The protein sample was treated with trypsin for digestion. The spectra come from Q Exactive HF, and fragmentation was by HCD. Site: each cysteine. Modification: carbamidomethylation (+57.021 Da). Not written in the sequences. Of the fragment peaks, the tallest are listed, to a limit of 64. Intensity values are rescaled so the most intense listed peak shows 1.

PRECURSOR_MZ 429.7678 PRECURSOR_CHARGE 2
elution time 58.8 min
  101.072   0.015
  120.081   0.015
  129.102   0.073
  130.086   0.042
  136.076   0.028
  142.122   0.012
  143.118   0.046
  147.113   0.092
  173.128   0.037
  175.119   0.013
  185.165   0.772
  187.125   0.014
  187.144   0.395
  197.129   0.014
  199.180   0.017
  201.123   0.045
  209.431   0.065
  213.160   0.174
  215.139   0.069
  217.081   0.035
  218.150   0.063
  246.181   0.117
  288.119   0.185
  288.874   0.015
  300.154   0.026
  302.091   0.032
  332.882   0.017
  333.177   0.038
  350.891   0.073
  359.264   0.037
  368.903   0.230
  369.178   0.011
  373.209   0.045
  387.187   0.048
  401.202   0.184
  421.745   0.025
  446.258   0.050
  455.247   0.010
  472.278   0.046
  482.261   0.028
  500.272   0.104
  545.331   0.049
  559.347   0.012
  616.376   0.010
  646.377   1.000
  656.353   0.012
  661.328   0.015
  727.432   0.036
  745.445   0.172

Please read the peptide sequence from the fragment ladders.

Precursor record: m/z 429.7678 | charge 2+ | neutral mass 857.521 Da.

y series (read from the C-terminus; start 19.018, water plus a proton):
y1 147.113: +128.095 = K
y2 246.181: +99.068 = V
y3 359.264: +113.083 = L/I
y? 545.331: +186.067 = possibly W, or A + D, or E + G (order not shown)
y? 646.377: +101.046 = T
y? 745.445: +99.068 = V
MH+ minus the last y ion: 113.08 = L/I

b ladder, starting at 1.007 for a proton, read from the N-terminus:
b2 213.160: +212.153 = possibly L/I + V (order not shown)
b? 500.272: +287.112 = possibly T + W (order not shown)
Remainder from the last b ion to MH+ minus water: 340.25 = an open gap

Reading, N- to C-terminus: LVT(186.067 Da)LVK (unresolved stretches are given as masses). L = Leu or Ile.

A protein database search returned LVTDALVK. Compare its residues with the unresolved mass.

Gap 186.067 -> DA (186.064)
Its calculated mass is 857.522 Da, and the precursor gives 857.521.

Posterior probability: 99%
Peaks accounted for: y6 646.377 | a2 185.165 | TDA internal 288.119 | TDAL internal 401.202 | b2 213.160 | y7 745.445 | y2 246.181 | b5 500.272 | y1 147.113 | y1-H2O 129.102 | y5 545.331 | VTDA internal 387.187 | a5 472.278 | VT internal 201.123 | y1-NH3 130.086 | y3 359.264 | VT-CO internal 173.128 | y7-H2O 727.432 | TD internal 217.081 | b5-H2O 482.261 | DAL internal 300.154